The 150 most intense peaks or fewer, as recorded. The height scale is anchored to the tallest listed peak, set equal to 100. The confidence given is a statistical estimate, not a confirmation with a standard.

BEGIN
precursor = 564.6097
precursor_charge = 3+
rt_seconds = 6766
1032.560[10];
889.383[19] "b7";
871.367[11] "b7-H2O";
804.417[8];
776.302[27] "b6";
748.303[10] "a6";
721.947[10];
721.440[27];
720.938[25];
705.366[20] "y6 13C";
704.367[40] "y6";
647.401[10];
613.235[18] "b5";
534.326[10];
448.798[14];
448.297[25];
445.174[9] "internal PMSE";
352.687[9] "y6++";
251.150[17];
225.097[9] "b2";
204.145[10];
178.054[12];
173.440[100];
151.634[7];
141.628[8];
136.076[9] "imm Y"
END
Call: SHSWDYLVPMSELK (confidence 0.90)
PTMs: none
Formula: C77H114N18O23S
Theoretical neutral mass: 1690.8025 Da
Explained intensity: 38%
Cleavages seen: 5 of 13
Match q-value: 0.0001
From protein: Probable inactive allantoicase (Allc, Q9JHX6)
Protein positions: 149-162
Organism: Mus musculus
Observed mass: 1690.807 Da
Order not fixed by the main ion series: S1-H2, S3-D5, P9-K14

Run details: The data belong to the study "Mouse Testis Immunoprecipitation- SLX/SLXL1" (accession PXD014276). Sample source (organism): Mus musculus. Sample conditions: material: testis lysate; treatment: SLX/SLXL1 antibody immunoprecipitation. Peptides were produced with trypsin as the protease. The experiment used HCD for fragmentation.